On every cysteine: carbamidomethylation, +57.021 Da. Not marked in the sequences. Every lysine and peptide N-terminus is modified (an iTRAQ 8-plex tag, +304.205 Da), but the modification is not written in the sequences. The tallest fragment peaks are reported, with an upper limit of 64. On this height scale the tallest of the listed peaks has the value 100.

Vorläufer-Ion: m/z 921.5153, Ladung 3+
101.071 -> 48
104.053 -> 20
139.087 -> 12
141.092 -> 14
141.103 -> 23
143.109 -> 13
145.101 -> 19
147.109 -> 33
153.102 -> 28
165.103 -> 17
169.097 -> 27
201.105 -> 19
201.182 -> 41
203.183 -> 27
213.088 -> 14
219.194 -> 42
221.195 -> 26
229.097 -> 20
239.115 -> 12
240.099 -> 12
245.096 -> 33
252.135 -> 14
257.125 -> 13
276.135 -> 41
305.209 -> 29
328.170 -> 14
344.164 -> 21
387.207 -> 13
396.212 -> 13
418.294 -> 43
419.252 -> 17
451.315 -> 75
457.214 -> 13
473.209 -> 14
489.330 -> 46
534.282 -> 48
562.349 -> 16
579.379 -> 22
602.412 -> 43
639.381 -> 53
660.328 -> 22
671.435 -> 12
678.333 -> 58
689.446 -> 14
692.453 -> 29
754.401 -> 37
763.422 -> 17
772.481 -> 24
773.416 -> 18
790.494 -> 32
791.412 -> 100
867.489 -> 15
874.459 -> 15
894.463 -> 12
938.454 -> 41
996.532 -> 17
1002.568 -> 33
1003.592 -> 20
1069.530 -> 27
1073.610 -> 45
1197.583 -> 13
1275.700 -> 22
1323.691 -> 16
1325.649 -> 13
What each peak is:
ion	m/z
y1 +K	451.315
y2 +Q	579.379
y3 +L	692.453
b1 +L	418.294
b2 +A	489.330
b3 +I	602.412
b4 +S	689.446
b5 +T	790.494
b7 +PD	1002.568
b8 +A	1073.610
y2-NH3	562.349
y6-H2O	1003.592
y9-NH3	1275.700
b4-H2O	671.435
b5-H2O	772.481
imm Q	101.071
intact tag	305.209
Peptide call: LAISTPDAPATQDGVESLLQK [confident]
Mods: only the fixed ones
Chemical formula: C107[13C]14H204N30[15N]2O40
Intensity explained: 32%
Bonds covered: 10 of 20
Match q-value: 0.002
Species: Capra hircus
Precursor neutral mass: 2761.524 Da

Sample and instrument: organism=Capra hircus. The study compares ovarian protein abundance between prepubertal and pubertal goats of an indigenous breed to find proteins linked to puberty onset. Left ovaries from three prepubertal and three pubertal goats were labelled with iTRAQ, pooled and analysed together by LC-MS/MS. Recorded for this sample: strain: Anhui white goat; material: ovary; itraq mix: prepubertal and pubertal ovaries. Peptides were generated by digestion with trypsin. These spectra were measured on Q Exactive HF.